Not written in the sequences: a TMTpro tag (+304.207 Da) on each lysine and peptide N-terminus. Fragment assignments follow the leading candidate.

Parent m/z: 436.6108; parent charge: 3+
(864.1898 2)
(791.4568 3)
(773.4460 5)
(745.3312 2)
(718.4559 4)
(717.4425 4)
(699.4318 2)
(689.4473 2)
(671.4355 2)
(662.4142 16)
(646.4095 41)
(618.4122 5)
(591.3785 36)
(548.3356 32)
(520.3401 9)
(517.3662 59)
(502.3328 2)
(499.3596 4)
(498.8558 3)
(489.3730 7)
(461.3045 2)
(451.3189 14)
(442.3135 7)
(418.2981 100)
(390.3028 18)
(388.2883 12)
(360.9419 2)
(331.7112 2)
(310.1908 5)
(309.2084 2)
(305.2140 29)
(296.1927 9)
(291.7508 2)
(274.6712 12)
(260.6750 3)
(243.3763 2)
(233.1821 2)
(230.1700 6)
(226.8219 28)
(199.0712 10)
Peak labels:
451.3189 → y1 +K
520.3401 → y2 +S(-18.01)
260.6750 → y2++
591.3785 → y3 +A
296.1927 → y3++
662.4142 → y4 +A
331.7112 → y4++
791.4568 → y5 +E
418.2981 → b1 +L
517.3662 → b2 +V
646.4095 → b3 +E
717.4425 → b4 +A
502.3328 → y2-H2O
773.4460 → y5-H2O
499.3596 → b2-H2O
699.4318 → b4-H2O
390.3028 → a1
489.3730 → a2
618.4122 → a3
689.4473 → a4
305.2140 → cleaved tag
Peptide candidates:
* LVEAAS(-18.01)K 90%
Modifications: dehydration on S6
Formula: C47[13C]14H104N10[15N]4O16
Explained intensity: 73%
Bond coverage: 6 of 6
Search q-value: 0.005
Neutral mass: 1306.811 Da
Residues the ladder does not order: none

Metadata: Proteins were cut into peptides with trypsin. Data were collected on Orbitrap Fusion Lumos.